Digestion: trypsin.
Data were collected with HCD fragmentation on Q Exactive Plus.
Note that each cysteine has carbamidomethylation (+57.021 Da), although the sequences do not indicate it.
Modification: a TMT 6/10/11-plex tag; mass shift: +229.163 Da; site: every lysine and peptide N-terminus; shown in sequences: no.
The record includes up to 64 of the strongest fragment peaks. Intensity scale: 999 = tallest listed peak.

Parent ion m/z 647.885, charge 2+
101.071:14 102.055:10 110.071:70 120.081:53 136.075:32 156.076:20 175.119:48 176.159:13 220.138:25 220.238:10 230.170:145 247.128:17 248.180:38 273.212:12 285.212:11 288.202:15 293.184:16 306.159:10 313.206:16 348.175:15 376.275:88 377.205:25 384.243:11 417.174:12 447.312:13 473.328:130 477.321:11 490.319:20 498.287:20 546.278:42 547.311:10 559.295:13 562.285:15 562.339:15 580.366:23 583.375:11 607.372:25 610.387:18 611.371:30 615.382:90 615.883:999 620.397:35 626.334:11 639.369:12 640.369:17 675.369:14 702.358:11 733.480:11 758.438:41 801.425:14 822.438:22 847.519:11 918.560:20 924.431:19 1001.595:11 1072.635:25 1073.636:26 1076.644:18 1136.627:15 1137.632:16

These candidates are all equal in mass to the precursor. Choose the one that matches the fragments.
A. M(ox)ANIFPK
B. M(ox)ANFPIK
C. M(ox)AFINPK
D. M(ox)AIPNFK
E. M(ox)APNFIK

Select A (M(ox)ANIFPK).

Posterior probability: 99%
Marked peaks: immonium F 120.08 | cleaved tag 230.17 | y1 376.28 | b1 377.21 | b2-CH4SO 384.24 | y2 473.33 | b3-CH4SO 498.29 | b3 562.29 | b4-CH4SO 611.37 | precursor-CH4SO^2+ 615.88 | y3 620.40 | precursor-NH3^2+ 639.37 | b4 675.37 | y4 733.48 | b5-CH4SO 758.44 | b5 822.44 | y5 847.52 | y6 918.56